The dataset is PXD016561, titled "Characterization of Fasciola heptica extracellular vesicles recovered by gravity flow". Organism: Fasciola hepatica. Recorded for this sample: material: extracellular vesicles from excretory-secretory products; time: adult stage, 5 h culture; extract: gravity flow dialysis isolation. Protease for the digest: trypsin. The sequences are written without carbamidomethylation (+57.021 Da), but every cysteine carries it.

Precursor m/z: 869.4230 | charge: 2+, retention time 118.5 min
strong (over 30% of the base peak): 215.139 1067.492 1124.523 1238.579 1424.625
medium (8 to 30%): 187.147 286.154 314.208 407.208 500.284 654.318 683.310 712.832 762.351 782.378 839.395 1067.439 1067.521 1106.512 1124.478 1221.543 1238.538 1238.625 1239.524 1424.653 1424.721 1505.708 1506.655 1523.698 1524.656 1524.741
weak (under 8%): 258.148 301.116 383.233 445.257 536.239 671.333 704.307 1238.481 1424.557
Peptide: TIVWNGPMGVFEMEK, probability 99%
Modifications: none
Mass error: +2.8 ppm
Cleavages seen: 9 of 14
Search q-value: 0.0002
Precursor neutral mass: 1736.831 Da
Assigned peaks:
187.147	a(2)
215.139	b(2)
258.148	y(2)-H2O
286.154	internal-VW
314.208	b(3)
500.284	b(4)
536.239	y(4)
654.318	b(6)-NH3
683.310	y(5)
704.307	y(12)-NH3²⁺
712.832	y(12)²⁺
762.351	y(13)²⁺
782.378	y(6)
839.395	y(7)
1067.492	y(9)
1106.512	y(10)-H2O
1124.523	y(10)
1221.543	y(11)-NH3
1238.538	y(11)
1424.625	y(12)
1505.708	y(13)-H2O
1506.655	y(13)-NH3
1523.698	y(13)